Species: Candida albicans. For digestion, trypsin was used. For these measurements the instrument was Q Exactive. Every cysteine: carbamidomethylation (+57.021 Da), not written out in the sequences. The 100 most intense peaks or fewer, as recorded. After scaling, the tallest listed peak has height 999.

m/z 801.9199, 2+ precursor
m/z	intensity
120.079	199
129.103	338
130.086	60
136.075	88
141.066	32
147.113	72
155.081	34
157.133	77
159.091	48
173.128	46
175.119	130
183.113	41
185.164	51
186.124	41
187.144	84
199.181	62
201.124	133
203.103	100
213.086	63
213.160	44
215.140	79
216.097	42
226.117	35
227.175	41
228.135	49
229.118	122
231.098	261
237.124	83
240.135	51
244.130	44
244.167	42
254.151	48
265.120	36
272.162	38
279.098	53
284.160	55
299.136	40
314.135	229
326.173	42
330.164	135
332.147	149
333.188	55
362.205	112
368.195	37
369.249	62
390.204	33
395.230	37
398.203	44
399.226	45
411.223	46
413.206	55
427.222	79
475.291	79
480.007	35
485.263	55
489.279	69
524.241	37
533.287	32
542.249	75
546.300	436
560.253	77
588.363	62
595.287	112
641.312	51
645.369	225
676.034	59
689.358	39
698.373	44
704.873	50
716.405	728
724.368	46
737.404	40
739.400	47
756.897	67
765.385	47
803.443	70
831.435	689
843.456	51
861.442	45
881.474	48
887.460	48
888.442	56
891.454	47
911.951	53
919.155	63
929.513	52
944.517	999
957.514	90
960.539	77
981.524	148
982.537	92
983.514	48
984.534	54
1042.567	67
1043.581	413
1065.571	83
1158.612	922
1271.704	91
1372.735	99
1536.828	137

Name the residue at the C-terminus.
R, arginine.

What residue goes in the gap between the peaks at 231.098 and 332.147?
Gap 101.049: threonine (T), residue mass 101.048.

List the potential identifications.
TETIDVLDAVGSNIR
Reliability: 99%
Alternatives: none close

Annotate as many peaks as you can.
[(175.119, "y1"), (185.164, "internal-VL-CO"), (187.144, "internal-TI-CO"), (201.124, "internal-ID-CO"), (203.103, "a2"), (213.086, "b2-H2O"), (213.160, "internal-VL"), (215.140, "internal-TI"), (226.117, "internal-VGS-H2O"), (228.135, "internal-NI"), (229.118, "internal-ID"), (231.098, "b2"), (244.130, "internal-VGS"), (314.135, "b3-H2O"), (330.164, "internal-TID"), (332.147, "b3"), (399.226, "internal-VLDA"), (427.222, "b4-H2O"), (489.279, "y4"), (542.249, "b5-H2O"), (546.300, "y5"), (560.253, "b5"), (641.312, "b6-H2O"), (645.369, "y6"), (716.405, "y7"), (831.435, "y8"), (944.517, "y9"), (1043.581, "y10"), (1158.612, "y11"), (1271.704, "y12"), (1372.735, "y13")]

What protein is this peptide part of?
NADH-ubiquinone oxidoreductase 78 kDa subunit, mitochondrial (CAALFM_CR10140WA, A0A1D8PU51), residues 244 to 258.

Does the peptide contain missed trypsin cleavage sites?
Zero missed sites.

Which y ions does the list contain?
y1, y4, y5, y6, y7, y8, y9, y10, y11, y12 and y13.

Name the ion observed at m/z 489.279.
m/z 489.279 is identified as y4, representing the last 4 residues (SNIR), charge 1+.